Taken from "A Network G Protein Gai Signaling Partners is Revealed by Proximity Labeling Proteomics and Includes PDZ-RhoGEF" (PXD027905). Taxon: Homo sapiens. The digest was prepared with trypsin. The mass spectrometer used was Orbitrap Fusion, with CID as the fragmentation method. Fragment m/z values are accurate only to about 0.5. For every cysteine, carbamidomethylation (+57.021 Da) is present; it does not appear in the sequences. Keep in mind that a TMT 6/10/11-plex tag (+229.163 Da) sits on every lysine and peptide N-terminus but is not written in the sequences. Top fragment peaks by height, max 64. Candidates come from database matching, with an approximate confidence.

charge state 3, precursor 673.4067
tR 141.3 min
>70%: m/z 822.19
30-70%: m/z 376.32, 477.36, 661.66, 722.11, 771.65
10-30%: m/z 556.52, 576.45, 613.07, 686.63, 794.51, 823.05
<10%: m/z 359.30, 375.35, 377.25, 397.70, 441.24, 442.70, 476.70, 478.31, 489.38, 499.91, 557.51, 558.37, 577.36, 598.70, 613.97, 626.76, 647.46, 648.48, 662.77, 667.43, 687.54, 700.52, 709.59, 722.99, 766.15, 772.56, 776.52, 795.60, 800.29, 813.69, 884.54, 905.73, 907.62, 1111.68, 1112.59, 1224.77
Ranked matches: {"LAENNINLIFAVTK": "near certain, 99%"}
Calculated monoisotopic mass: 2017.1978 Da; Precursor error: +0.3 ppm; Backbone bonds with an ion: 7 of 13; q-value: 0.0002; Protein match: Integrin beta-5 (ITGB5, P18084); Organism: Homo sapiens; Neutral mass: 2017.198 Da
Marked peaks: 822.19 is b13^2+; 771.65 is b12^2+; 376.32 is y1; 722.11 is b11^2+; 477.36 is y2; 613.07 is b9^2+; 556.52 is b8^2+; 686.63 is b10^2+; 576.45 is y3; 794.51 is y5; 647.46 is y4; 478.31 is y2 isotope; 377.25 is y1 isotope; 577.36 is y3 isotope; 795.60 is y5 isotope; 1224.77 is b9; 648.48 is y4 isotope; 1111.68 is b8; 1112.59 is b8 isotope; 884.54 is b6